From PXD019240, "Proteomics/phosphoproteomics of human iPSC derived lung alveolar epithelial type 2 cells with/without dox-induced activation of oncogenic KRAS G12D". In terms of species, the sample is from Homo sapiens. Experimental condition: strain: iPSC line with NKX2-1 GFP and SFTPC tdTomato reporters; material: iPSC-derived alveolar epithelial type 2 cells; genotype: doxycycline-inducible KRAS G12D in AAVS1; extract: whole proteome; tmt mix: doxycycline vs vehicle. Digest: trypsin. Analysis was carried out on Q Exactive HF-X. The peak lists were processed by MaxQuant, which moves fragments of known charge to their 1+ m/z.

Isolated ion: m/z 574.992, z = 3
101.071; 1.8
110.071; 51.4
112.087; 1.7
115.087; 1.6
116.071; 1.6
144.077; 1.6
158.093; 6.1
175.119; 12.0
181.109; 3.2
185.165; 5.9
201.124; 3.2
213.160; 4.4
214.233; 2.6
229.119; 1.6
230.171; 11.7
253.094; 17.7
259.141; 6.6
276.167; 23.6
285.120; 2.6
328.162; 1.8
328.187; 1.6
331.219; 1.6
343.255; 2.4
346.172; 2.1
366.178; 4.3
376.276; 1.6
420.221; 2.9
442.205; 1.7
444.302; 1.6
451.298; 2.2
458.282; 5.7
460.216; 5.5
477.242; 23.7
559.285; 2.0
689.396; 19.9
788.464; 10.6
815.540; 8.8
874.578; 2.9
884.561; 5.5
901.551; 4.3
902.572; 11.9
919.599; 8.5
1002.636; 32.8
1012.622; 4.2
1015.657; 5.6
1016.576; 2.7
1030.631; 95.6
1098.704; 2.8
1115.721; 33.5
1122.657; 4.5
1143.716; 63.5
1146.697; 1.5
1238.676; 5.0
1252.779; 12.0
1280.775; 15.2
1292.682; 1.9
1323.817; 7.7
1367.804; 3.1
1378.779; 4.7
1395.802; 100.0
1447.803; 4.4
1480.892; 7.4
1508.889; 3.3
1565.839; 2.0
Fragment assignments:
- y1 +R, 175.119
- y2 +T, 276.167
- b1 +(tmt)-T, 331.219
- b2 +L, 444.302
- b5 +VK(tmt)D, 1015.657
- b6 +M, 1146.697
- b8 +WD, 1447.803
- y1-NH3, 158.093
- y2-NH3, 259.141
- imm. R-NH3, 112.087
- whole tag, 230.171
Matches:
- (tmt)-TLVK(tmt)DMWDTR: 0.90
PTMs: a TMT 6/10/11-plex tag on the N-terminus and a TMT 6/10/11-plex tag on K4 | Molecular formula: C71[13C]8H129N17[15N]2O21S | Calculated mass: 1721.9540 Da | Matched intensity: 11% | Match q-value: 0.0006 | Organism: Homo sapiens | Order not fixed by the main ion series: V3-D5, W7-D8